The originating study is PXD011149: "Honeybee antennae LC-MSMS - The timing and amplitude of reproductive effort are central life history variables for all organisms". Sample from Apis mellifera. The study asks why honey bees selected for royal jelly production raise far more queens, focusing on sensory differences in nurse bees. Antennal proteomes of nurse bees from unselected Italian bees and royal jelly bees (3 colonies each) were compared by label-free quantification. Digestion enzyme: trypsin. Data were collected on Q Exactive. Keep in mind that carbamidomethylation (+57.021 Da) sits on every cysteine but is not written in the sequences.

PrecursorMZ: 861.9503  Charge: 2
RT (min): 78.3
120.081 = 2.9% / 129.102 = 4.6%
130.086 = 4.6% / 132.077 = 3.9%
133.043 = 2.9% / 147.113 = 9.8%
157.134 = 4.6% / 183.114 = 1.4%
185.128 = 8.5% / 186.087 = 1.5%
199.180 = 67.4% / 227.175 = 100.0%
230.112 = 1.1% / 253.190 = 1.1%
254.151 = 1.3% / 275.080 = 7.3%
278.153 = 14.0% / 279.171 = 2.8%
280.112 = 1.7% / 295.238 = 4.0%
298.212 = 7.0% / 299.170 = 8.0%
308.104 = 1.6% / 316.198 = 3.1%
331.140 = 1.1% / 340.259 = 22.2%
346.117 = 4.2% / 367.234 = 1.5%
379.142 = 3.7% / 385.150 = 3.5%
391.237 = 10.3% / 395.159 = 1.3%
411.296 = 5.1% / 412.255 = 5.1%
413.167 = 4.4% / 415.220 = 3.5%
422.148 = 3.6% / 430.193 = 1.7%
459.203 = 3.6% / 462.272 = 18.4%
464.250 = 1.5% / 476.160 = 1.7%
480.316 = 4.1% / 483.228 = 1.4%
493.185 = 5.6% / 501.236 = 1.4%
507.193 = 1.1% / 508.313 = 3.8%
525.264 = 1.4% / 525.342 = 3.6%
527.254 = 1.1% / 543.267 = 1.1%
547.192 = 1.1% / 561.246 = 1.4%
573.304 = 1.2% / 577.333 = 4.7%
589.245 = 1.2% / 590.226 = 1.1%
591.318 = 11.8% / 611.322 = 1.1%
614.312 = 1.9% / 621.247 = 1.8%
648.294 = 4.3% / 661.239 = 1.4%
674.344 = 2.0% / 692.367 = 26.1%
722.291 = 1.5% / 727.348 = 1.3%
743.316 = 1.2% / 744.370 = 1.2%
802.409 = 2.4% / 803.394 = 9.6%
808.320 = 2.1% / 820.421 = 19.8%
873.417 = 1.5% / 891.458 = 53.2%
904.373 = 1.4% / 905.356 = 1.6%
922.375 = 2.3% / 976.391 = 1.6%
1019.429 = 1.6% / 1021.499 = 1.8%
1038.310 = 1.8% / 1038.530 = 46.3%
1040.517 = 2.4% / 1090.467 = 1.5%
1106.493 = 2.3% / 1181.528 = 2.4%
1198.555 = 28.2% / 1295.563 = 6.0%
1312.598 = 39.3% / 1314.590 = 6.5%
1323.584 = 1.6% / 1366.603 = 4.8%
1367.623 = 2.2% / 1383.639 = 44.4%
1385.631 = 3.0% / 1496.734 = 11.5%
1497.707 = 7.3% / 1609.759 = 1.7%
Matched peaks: b2 = 227.175, a2 = 199.180, y8 = 891.458, y9 = 1038.530, y12 = 1383.639, y11 = 1312.598, y10 = 1198.555, y6 = 692.367, b3 = 340.259, y7 = 820.421, y4 = 462.272, y2 = 278.153, y5 = 591.318, y13 = 1496.734, y3 = 391.237, y1 = 147.113, y7-17 = 803.394, internal-LA = 185.128, internal-LAN = 299.170, internal-NC = 275.080, internal-LLA = 298.212, y11-17 = 1295.563, internal-ANCF = 493.185, b4 = 411.296, internal-LLAN = 412.255, y12-17 = 1366.603, y1-18 = 129.102, internal-LA-28 = 157.134, y1-17 = 130.086, y11-17(2+) = 648.294, internal-ANC = 346.117, b5-17 = 508.313, internal-CFA = 379.142, b5 = 525.342, internal-LANC = 459.203, internal-NCF = 422.148, internal-TEAL = 415.220, Imm-F = 120.081, Imm-C(cam) = 133.043, y7-18 = 802.409, y10-17 = 1181.528, y9-17 = 1021.499, internal-CF-28 = 280.112, internal-AQTE = 430.193, internal-CF = 308.104, internal-AN = 186.087, y5-18 = 573.304, internal-QT = 230.112
Suggested sequence: ILLANCFAQTEALMK, firm
Chemical formula: C76H127N19O22S2
Theoretical neutral mass: 1721.8844 Da
Order not fixed by the main ion series: none